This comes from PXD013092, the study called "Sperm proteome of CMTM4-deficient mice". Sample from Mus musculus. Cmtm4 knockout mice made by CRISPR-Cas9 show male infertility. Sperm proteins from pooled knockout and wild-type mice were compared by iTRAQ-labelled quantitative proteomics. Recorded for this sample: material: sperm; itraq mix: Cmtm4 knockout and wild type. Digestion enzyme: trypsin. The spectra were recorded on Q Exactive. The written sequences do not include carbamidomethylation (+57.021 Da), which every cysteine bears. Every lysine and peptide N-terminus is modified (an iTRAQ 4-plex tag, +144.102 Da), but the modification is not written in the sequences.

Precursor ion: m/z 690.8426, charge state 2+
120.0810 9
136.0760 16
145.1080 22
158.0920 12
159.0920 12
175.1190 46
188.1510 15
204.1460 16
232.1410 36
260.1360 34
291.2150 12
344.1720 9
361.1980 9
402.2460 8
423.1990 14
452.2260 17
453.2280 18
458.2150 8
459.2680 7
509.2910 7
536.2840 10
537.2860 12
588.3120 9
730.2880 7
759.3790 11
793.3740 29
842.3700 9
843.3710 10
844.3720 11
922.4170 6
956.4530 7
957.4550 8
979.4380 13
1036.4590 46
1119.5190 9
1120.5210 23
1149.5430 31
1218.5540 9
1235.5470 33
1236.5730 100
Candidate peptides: {"SLGGEGNFNWR": "secure"}
Modified residues: only the fixed ones
Molecular formula: C58[13C]3H89N18[15N]O18
Monoisotopic mass: 1379.6704 Da
Bond coverage: 8 of 10
Order not fixed by the main ion series: G6-N7, F8-N9
Peak labels: y1 (175.12); y2 (361.20); y6 (793.37); y7 (922.42); y8 (979.44); y9 (1036.46); y10 (1149.54); b1 (232.14); b3 (402.25); b4 (459.27); b5 (588.31); b7 (759.38); y1-NH3 (158.09); y2-NH3 (344.17); y3-NH3 (458.22); a1 (204.15); F immonium (120.08); W immonium (159.09); tag ion (145.11)